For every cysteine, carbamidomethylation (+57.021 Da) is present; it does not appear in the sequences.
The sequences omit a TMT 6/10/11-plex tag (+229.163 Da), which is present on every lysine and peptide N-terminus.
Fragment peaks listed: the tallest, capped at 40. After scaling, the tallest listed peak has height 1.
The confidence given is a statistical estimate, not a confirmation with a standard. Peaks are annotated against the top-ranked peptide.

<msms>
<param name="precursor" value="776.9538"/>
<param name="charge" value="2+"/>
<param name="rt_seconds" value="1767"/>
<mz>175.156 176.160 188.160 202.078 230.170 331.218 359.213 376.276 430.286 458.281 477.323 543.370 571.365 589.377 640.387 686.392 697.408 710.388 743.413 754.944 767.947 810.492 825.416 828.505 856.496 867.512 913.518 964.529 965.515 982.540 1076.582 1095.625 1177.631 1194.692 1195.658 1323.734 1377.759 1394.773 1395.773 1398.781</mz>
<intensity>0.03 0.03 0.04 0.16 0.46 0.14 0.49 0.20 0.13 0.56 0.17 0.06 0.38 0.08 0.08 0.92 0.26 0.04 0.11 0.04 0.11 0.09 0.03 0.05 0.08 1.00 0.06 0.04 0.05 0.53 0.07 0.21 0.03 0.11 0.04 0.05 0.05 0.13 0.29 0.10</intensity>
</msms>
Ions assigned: tag ion = 230.170, a1 = 331.218, b1 = 359.213, y1 = 376.276, a2 = 430.286, b2 = 458.281, y2 = 477.323, a3 = 543.370, b3 = 571.365, y3 = 640.387, b4 = 686.392, y4 = 697.408, b5 = 743.413, p-H2O 2+ = 767.947, y5 = 810.492, a6 = 828.505, b6 = 856.496, y6 = 867.512, b7 = 913.518, y7-H2O = 964.529, y7-NH3 = 965.515, y7 = 982.540, b8 = 1076.582, y8 = 1095.625, b9 = 1177.631, y9 = 1194.692
Matches:
  EVIN[Deamidated]GIGYTK (firm, 99%)
Formula: C65[13C]8H119N13[15N]2O21
Intensity explained: 85%
Bond coverage: 9 of 9
Residues the ladder does not order: none

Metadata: Organism(s): Chryseobacterium sp. P567. Cells lysed in 8 M urea/1% SDS with sonication, BCA quantified, reduced, alkylated, digested; peptides TMT-labelled, pooled, fractionated by high-pH C18 UPLC; fractions analysed on Orbitrap Exploris 480. Experimental condition: strain: WX1; material: cells; time: 24 h; medium: doxycycline degradation medium. Proteins were subjected to digestion with trypsin. Instrument: Orbitrap Exploris 480; fragmentation: HCD.